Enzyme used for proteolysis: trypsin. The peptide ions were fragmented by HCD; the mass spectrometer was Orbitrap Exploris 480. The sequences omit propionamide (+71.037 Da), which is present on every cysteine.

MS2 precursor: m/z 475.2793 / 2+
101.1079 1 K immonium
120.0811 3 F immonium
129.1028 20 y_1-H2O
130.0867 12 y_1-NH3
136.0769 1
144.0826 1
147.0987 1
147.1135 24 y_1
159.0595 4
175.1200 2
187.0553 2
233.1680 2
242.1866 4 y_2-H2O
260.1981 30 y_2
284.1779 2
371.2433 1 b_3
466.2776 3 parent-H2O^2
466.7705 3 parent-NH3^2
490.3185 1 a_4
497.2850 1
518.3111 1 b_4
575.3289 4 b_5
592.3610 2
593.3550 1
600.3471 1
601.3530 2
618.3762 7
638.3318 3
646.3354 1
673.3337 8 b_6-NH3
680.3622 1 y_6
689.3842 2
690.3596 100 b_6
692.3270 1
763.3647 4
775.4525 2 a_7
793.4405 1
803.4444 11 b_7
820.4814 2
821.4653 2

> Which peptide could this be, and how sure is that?
RITFGDLK
Confidence: confident, 99%
Alternative assignments: n/a

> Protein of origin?
Phenylalanine--tRNA ligase alpha subunit (pheS, A0A6N7ITF7, Desulfofundulus thermobenzoicus), residues 220 to 227 (not unique: other genes encoding it, 1).

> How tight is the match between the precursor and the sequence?
Calculation gives m/z 475.2769, hence an error of +5.0 ppm.